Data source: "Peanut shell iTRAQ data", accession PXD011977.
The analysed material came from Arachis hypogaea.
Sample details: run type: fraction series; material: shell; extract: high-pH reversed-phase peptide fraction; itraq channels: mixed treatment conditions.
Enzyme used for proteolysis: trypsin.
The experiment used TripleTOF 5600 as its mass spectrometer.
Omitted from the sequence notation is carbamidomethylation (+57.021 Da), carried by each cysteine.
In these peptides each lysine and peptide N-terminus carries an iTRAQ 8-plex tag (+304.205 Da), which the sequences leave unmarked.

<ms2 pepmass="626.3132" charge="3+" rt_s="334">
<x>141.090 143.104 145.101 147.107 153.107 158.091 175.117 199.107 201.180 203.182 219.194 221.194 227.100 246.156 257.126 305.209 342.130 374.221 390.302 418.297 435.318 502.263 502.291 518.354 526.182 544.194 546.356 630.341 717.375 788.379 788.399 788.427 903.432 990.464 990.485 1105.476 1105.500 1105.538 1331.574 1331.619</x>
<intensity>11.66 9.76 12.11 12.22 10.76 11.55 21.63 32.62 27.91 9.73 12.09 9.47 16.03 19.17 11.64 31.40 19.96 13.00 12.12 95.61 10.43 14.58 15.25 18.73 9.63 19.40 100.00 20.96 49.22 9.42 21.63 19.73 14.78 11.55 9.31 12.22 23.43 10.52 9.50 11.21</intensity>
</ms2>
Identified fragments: 175.117 (y1), 246.156 (y2), 374.221 (y3), 502.263 (y4), 630.341 (y5), 717.375 (y6), 788.399 (y7), 903.432 (y8), 990.464 (y9), 1105.476 (y10), 1331.574 (y12), 418.297 (b1), 546.356 (b2), 158.091 (y1-NH3), 390.302 (a1), 518.354 (a2), 257.126 (internal QQ), 342.130 (internal PED)
Likeliest peptide: LQPEDSDASQQQAR, almost certain, 99%
Formula: C69[13C]7H125N24[15N]O30
Bond coverage: 12 of 13
Precursor neutral mass: 1875.918 Da
Stretches of unproven order: P3-E4